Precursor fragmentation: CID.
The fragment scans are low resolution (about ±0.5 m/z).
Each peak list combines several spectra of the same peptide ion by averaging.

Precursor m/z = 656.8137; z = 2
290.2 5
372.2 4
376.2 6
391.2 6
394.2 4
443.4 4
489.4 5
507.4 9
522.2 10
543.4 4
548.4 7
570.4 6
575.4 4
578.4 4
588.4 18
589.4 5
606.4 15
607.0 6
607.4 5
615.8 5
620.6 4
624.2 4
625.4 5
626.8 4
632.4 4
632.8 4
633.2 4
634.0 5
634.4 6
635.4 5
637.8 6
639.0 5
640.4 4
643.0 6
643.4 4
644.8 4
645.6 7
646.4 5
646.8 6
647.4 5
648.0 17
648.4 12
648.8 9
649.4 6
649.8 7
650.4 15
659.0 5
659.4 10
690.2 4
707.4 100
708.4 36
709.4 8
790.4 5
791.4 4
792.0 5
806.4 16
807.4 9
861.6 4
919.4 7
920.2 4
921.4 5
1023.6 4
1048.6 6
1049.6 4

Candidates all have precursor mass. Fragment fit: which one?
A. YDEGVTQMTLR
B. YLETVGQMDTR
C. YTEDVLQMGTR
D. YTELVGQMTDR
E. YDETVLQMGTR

D
Per candidate, the matched b and y ions number 2 for A, 9 for B, 4 for C, 14 for D and 1 for E.

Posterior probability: 99%
Peak identities: 290.2 [y2] | 376.2 [b3-H2O] | 391.2 [y3] | 394.2 [b3] | 489.4 [b4-H2O] | 507.4 [b4] | 522.2 [y4] | 588.4 [b5-H2O] | 589.4 [b5-H2O isotope] | 606.4 [b5] | 632.4 [y5-H2O] | 648.0 [p-H2O^2+] | 650.4 [y5] | 707.4 [y6] | 708.4 [y6 isotope] | 806.4 [y7] | 807.4 [y7 isotope] | 1023.6 [b9] | 1048.6 [y9] | 1049.6 [y9 isotope]